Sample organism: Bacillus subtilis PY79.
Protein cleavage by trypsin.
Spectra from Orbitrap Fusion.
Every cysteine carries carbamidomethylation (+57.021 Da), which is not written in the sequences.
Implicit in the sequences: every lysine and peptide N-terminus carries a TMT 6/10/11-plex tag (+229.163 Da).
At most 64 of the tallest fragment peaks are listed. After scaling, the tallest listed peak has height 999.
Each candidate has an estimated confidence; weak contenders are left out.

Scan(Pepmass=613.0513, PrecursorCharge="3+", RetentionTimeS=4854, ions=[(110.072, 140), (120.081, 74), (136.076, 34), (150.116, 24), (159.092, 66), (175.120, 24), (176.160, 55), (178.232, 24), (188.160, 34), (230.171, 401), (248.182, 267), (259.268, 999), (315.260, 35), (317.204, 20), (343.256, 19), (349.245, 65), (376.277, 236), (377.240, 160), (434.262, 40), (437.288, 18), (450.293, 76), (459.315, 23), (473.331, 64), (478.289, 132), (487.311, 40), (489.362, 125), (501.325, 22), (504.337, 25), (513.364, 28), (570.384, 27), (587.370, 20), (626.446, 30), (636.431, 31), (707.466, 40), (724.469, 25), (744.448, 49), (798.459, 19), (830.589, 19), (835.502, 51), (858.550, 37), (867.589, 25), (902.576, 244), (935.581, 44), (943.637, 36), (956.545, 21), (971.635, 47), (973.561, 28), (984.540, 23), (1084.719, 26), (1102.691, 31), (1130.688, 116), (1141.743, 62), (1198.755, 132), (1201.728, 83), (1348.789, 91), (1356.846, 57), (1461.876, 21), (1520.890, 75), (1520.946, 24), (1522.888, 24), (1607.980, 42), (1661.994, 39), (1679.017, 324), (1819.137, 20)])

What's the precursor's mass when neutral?
The m/z less the proton mass (1.00728), all multiplied by 3, is 1836.132 Da.

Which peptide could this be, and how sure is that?
SLKDVEAFLK (99%)

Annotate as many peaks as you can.
120.081 imm F, 230.171 cleaved tag, 317.204 b_1, 376.277 y_1, 489.362 y_2, 501.325 b_5++, 636.431 y_3, 707.466 y_4, 902.576 b_4, 935.581 y_6, 1102.691 a_6, 1130.688 b_6, 1201.728 b_7, 1348.789 b_8, 1461.876 b_9, 1520.946 y_9

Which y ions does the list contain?
y1, y2, y3, y4, y6 and y9.

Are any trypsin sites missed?
1 left uncut: after K3.

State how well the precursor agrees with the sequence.
Referenced to the computed m/z of 613.0516, the error is -0.5 ppm.